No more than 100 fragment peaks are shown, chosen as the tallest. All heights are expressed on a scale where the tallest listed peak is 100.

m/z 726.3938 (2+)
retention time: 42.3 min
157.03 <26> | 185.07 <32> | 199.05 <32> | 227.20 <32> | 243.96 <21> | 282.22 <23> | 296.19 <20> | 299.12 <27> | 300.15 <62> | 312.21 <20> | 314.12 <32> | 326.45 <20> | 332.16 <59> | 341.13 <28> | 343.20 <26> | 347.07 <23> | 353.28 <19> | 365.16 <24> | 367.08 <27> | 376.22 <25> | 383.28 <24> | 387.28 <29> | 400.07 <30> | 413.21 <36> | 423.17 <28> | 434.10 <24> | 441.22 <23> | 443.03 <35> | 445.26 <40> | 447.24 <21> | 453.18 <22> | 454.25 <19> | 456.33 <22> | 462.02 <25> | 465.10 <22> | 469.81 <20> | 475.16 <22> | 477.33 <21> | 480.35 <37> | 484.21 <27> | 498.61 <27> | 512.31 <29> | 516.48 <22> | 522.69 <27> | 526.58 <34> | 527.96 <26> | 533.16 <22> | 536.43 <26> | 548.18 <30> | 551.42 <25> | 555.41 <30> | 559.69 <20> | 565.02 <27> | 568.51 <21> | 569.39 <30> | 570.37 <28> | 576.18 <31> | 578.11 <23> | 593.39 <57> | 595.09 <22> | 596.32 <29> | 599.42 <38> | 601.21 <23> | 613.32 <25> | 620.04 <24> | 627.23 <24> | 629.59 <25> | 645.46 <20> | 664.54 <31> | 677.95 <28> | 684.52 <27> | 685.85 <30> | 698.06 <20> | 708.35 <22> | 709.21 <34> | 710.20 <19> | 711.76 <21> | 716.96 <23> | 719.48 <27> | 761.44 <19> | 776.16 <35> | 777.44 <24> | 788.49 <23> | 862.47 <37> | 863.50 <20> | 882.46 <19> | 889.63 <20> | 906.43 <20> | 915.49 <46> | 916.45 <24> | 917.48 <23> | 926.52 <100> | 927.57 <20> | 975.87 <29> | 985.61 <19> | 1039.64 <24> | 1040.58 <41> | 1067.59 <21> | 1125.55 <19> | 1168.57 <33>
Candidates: {"ALDLLSM(+15.99)VGLFEK": "99%"}
Precursor mass error: -0.8 ppm | Explained intensity: 16% | Bonds covered: 8 of 12 | Precursor neutral mass: 1450.773 Da
Explained peaks: 926.52 (y8), 300.15 (b3), 593.39 (y5), 413.21 (b4), 185.07 (b2), 423.17 (y3), 536.43 (y4), 613.32 (b6), 1039.64 (y9), 282.22 (b3-H2O), 927.57 (y8+i)

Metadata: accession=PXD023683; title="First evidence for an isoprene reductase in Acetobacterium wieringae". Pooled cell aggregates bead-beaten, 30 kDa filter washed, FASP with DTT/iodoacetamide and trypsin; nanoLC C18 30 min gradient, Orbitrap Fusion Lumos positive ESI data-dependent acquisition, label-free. Sample details: organism: enrichment culture (Acetobacterium wieringae and Comamonas sp.); material: cells; medium: H2/bicarbonate minimal medium; treatment: isoprene; time: 10 days. The enzyme used for digestion was trypsin. Instrument used: Orbitrap Fusion Lumos. Fragmentation used: HCD. MS2 resolution: low (0.5 m/z tolerance).